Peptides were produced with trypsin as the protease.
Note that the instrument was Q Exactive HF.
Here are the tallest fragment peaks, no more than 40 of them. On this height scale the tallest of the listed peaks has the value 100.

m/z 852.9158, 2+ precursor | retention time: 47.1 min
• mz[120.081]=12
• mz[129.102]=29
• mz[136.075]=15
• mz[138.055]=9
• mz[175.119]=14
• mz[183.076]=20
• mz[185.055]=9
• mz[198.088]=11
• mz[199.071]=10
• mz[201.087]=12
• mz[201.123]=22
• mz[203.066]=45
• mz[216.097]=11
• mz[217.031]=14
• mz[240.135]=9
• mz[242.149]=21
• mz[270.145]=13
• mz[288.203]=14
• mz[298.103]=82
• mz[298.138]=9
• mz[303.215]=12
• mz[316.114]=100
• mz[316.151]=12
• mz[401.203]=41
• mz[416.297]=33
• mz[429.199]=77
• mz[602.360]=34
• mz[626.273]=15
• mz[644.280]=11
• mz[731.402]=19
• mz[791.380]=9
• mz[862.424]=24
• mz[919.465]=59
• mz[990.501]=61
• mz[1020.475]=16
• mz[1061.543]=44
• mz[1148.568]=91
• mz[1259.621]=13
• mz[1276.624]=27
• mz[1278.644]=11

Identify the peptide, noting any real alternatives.
#1 [+42.0106]-ASDLQSAAGMEGEIRK, almost certain, 99%

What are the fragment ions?
303.215  y2
416.297  y3
602.360  y5
731.402  y6
919.465  y8
990.501  y9
1061.543  y10
1148.568  y11
1276.624  y12
201.087  b2
316.114  b3
429.199  b4
644.280  b6
129.102  y1-H2O
183.076  b2-H2O
298.103  b3-H2O
626.273  b6-H2O
401.203  a4
185.055  int(SD-H2O)
198.088  int(QS-H2O)
203.066  int(SD)
216.097  int(QS)
242.149  int(LQ)
298.138  int(SDL-H2O)
316.151  int(SDL)

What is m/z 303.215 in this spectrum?
m/z 303.215 is labelled y2, which refers to the last 2 residues (RK), charge 1+.

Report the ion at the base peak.
The peak at m/z 316.114 is assigned to b3, which represents the first 3 residues (ASD), charge 1+.

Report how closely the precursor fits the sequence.
Theoretical m/z 852.9147; mass error +1.3 ppm.